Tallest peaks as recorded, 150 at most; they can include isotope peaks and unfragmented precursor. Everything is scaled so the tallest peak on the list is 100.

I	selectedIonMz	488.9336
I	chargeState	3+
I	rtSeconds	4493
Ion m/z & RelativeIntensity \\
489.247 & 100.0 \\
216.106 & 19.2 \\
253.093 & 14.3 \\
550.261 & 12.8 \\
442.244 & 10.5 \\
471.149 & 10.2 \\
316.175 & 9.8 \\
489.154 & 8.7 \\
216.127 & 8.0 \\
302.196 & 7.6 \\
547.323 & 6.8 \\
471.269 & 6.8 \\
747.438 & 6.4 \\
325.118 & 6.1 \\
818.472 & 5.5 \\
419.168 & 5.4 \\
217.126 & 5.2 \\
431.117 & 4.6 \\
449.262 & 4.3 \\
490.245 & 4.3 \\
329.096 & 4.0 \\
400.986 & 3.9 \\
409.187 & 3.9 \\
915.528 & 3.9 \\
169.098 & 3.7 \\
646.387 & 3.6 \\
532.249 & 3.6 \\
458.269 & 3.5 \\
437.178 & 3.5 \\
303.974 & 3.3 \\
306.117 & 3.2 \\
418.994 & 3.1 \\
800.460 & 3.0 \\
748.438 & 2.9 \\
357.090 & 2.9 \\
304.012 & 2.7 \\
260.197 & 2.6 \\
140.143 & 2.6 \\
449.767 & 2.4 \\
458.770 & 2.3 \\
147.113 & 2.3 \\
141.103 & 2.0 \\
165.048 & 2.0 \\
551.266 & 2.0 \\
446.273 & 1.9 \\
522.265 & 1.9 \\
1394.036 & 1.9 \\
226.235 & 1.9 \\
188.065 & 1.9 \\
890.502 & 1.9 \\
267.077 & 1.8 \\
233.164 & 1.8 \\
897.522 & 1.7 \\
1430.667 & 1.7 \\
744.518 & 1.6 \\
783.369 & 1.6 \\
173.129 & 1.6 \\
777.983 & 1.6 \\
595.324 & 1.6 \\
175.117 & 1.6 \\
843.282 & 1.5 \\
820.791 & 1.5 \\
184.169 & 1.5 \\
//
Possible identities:
1) HDPSLPATVTWLK - 99%
Mods: none
Elemental formula: C68H105N17O19
Precursor error: +1.2 ppm
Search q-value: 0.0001
Protein: Neural cell adhesion molecule L1 (nfasca, A0AB32U331)
Order not fixed by the main ion series: H1-D2, P3-S4
Ions assigned: 147.11 y1 | 253.09 b2 | 260.20 y2 | 419.17 b4-H2O | 437.18 b4 | 446.27 y3 | 449.26 y8-H2O++ | 449.77 y8-H2O++ isotope | 458.27 y8++ | 458.77 y8++ isotope | 522.27 a5 | 532.25 b5-H2O | 547.32 y4 | 550.26 b5 | 551.27 b5 isotope | 646.39 y5 | 747.44 y6 | 748.44 y6 isotope | 800.46 y7-H2O | 818.47 y7 | 897.52 y8-H2O | 915.53 y8

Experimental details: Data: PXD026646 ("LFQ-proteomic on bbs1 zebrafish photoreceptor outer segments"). The sample is from Danio rerio. Experimental condition: material: photoreceptor outer segments (retina); genotype: bbs1 knockout; time: adult, 5 months; extract: sucrose gradient enriched outer segments. Digestion enzyme: trypsin. The instrument in this experiment was Q Exactive HF; ions were fragmented by HCD.